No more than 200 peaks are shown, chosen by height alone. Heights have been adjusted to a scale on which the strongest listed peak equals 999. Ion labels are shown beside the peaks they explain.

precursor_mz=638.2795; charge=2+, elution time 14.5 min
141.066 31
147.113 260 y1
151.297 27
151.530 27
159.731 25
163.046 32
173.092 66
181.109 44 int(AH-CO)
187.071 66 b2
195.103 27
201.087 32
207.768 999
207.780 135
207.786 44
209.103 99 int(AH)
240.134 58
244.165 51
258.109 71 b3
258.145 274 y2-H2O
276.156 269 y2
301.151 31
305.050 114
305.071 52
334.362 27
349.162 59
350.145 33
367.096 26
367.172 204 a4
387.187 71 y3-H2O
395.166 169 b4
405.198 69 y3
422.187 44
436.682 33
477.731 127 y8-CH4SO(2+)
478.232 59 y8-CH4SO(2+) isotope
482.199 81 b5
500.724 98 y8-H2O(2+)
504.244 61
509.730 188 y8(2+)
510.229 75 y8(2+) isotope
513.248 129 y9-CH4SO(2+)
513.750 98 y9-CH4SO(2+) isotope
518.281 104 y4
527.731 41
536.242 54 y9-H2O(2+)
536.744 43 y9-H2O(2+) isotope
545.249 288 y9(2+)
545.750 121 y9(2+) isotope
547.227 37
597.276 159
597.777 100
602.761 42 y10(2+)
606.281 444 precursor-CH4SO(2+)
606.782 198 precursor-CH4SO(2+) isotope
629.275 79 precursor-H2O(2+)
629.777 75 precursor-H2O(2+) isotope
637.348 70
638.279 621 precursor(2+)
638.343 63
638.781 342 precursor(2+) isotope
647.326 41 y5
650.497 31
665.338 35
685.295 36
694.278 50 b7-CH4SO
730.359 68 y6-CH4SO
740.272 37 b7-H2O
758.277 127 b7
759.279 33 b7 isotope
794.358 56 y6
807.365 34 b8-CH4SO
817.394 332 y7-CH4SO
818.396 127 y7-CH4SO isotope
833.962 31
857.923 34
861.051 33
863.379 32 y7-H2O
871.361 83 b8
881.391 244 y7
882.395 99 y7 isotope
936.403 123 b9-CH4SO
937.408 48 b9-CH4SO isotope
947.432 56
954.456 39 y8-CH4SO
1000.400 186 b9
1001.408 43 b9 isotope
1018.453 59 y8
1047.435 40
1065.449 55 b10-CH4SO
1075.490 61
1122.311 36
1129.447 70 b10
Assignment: ADAHSM(ox)ELEEK - 0.99
Mods: oxidation on M6; Matched intensity: 70%; Cleavages seen: 10 of 10; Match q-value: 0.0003; Source protein: Secretogranin-1 (Chgb, P16014); Location: 216-226; Observed mass: 1274.544 Da; Order taken from the database: none

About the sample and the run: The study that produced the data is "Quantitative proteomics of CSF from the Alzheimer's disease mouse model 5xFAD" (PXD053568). Origin (species): Mus musculus. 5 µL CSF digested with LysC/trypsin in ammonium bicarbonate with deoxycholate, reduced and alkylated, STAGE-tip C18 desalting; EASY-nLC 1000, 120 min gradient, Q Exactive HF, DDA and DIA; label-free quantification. The peptides result from digestion with trypsin. For these measurements the instrument was Q Exactive HF and fragmentation was done by HCD.